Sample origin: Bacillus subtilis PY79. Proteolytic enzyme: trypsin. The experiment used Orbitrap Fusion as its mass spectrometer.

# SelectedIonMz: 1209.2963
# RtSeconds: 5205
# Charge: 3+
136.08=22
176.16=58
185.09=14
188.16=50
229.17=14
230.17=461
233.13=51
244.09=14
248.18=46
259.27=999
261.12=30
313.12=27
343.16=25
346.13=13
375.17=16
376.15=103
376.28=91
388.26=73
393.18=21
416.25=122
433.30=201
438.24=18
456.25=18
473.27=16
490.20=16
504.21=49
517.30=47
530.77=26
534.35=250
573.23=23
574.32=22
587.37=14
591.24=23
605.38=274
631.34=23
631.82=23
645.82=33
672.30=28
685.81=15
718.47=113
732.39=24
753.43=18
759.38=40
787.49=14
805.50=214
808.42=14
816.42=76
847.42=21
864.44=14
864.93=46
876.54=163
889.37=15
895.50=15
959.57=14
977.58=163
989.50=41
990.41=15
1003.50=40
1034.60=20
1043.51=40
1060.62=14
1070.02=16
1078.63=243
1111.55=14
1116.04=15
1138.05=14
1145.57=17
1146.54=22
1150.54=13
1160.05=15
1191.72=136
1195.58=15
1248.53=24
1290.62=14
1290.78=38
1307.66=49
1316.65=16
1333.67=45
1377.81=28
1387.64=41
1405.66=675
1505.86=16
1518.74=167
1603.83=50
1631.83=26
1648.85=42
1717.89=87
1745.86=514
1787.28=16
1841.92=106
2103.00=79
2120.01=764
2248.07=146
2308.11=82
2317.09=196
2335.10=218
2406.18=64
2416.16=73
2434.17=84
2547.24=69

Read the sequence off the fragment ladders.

Precursor m/z = 1209.2963, charge = 3+, neutral mass = 3624.867 Da.

Starting from water plus a proton (19.018), the y series reads from the C-terminus:
y1 376.28: +357.26 = K(+229.16)
y2 433.30: +57.02 = G
y3 534.35: +101.05 = T
y4 605.38: +71.03 = A
y5 718.47: +113.09 = L/I
y6 805.50: +87.03 = S
y7 876.54: +71.04 = A
y8 977.58: +101.04 = T
y9 1078.63: +101.05 = T
y10 1191.72: +113.09 = L/I
y11 1290.78: +99.06 = V
y12 1377.81: +87.03 = S
Between the last y ion and the whole peptide (MH+): 2248.06 = residues left unassigned

For the b series, read from the N-terminus and start from a proton (1.007):
b1 416.25: +415.24 = W with the terminal +229.16
b2 517.30: +101.05 = T
b3 574.32: +57.02 = G
b4 631.34: +57.02 = G
b6 847.42: +216.08 = a mass that would fit D + T, or E + S
b? 1290.62: +443.20 = residues left unassigned
b? 1405.66: +115.04 = D
b? 1518.74: +113.08 = L/I
b? 1631.83: +113.09 = L/I
b? 1745.86: +114.03 = N

Given the precursor mass, the b ion at 1745.86 and the y ion at 1377.81 break bonds that are 503.21 apart: residues left unassigned

The steps fix [TMT6plex]-WTGG<gap 216.08><gap 443.20>DLLN<gap 503.21>SVLTTASLATGK[TMT6plex], where a mass stands for residues that they leave open. Read L as L or I.

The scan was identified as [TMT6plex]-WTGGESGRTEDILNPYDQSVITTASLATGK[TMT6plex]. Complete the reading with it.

ES accounts for the 216.08 gap (calc. 216.075).
GRTE accounts for the 443.20 gap (calc. 443.213).
PYDQ accounts for the 503.21 gap (calc. 503.202).
The peptide's calculated mass is 3624.868 Da.

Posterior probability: 0.99
Marked peaks: b11+ at 1405.66; b14+ at 1745.86; tag ion at 230.17; y4+ at 605.38; y3+ at 534.35; y9+ at 1078.63; y6+ at 805.50; y2+ at 433.30; b12+ at 1518.74; y7+ at 876.54; y8+ at 977.58; y10+ at 1191.72; b1+ at 416.25; y5+ at 718.47; int PYD at 376.15; y1+ at 376.28; b17-H2O+ at 2103.00; b13++ at 816.42; a1+ at 388.26; int PY-CO at 233.13; a13+ at 1603.83; int PYDQ at 504.21; b2+ at 517.30; b14-NH3++ at 864.93; b11-H2O+ at 1387.64; b16++ at 1003.50; b8-NH3+ at 1043.51; y11+ at 1290.78; b10++ at 645.82; int PY at 261.12; y12+ at 1377.81; b8++ at 530.77; b13+ at 1631.83; int PYDQS at 591.24; b4+ at 631.34; Y immonium at 136.08; b3+ at 574.32; b6+ at 847.42; int DILN at 456.25; b22-NH3++ at 1316.65; int NPYD at 490.20; int NPY at 375.17; b19-NH3++ at 1160.05; b18-H2O++ at 1116.04; y9-H2O+ at 1060.62; b10+ at 1290.62; y6-H2O+ at 787.49; b14-H2O++ at 864.44; y8-H2O+ at 959.57; int DQ at 244.09; y4-H2O+ at 587.37; int TED at 346.13